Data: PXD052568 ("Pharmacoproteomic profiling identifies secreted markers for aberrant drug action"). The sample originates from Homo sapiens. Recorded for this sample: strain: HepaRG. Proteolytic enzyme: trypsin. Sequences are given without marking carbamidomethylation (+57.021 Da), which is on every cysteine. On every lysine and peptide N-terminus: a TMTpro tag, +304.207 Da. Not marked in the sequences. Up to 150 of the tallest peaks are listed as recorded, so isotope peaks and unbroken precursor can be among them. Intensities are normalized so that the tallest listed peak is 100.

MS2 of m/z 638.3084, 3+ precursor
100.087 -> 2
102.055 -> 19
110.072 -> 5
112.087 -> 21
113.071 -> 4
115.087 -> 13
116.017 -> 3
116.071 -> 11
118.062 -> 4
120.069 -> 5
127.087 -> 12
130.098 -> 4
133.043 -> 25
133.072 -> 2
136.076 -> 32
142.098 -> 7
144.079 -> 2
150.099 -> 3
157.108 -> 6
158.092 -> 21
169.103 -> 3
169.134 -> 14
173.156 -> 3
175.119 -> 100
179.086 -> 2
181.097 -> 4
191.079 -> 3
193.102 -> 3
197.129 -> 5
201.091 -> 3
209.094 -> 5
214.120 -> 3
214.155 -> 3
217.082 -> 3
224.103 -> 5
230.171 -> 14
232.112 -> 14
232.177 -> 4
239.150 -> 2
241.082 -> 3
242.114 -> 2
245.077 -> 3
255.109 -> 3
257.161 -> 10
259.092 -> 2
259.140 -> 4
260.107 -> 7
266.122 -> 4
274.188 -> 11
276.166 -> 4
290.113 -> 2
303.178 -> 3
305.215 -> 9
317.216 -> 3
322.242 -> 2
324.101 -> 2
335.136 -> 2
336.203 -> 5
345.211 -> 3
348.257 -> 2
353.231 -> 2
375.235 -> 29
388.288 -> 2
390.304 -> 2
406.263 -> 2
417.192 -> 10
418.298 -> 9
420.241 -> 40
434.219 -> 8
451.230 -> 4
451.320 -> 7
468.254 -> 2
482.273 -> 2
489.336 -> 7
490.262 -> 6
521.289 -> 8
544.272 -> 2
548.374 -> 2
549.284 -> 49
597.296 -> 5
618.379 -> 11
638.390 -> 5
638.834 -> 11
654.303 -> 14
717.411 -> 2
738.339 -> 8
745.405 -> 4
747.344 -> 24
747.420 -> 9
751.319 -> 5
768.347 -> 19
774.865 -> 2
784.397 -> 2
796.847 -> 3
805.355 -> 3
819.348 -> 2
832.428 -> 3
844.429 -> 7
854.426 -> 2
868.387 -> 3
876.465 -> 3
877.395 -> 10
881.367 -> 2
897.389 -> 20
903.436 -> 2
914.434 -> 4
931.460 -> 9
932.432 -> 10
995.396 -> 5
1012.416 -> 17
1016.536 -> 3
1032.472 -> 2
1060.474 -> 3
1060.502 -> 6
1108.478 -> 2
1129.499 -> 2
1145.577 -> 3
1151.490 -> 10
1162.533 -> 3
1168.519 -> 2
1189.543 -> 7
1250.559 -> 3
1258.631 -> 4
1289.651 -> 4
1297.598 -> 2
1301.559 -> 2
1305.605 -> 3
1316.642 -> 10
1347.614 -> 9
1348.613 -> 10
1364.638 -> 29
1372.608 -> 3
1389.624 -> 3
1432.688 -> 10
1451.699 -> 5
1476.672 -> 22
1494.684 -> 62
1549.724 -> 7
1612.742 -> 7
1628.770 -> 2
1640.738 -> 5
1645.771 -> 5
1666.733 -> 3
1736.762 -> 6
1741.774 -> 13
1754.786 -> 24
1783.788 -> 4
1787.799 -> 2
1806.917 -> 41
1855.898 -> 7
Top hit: DEPVRDENGYCVR - near certain, 99%
Calculated mass: 1911.9070 Da; Precursor error: -1.9 ppm; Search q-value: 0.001; Protein: Long-chain fatty acid transport protein 2 (SLC27A2, O14975); Species: Homo sapiens
Peak assignments:
| m/z | ion |
|---|---|
| 102.055 | imm. E |
| 112.087 | imm. R-NH3 |
| 133.043 | imm. C(cam) |
| 136.076 | imm. Y |
| 157.108 | y1-H2O |
| 158.092 | y1-NH3 |
| 169.134 | internal-PV-CO |
| 175.119 | y1 |
| 197.129 | internal-PV |
| 217.082 | internal-DE-CO |
| 232.112 | internal-CV-CO |
| 245.077 | internal-DE |
| 257.161 | y2-NH3 |
| 260.107 | internal-CV |
| 274.188 | y2 |
| 305.215 | whole tag |
| 324.101 | internal-YC |
| 335.136 | internal-NGY |
| 353.231 | internal-PVR |
| 417.192 | y3-NH3 |
| 420.241 | b1 |
| 434.219 | y3 |
| 468.254 | internal-PVRD |
| 482.273 | internal-EPVR |
| 521.289 | a2 |
| 549.284 | b2 |
| 597.296 | internal-PVRDE |
| 654.303 | y5 |
| 717.411 | a4 |
| 738.339 | y12-H2O++ |
| 745.405 | b4 |
| 747.344 | y12++ |
| 751.319 | y6-NH3 |
| 768.347 | y6 |
| 897.389 | y7 |
| 995.396 | y8-NH3 |
| 1012.416 | y8 |
| 1016.536 | b6 |
| 1145.577 | b7 |
| 1151.490 | y9-NH3 |
| 1168.519 | y9 |
| 1250.559 | y10-NH3 |
| 1316.642 | b9 |
| 1347.614 | y11-NH3 |
| 1348.613 | y11-NH3 M+1 |
| 1364.638 | y11 |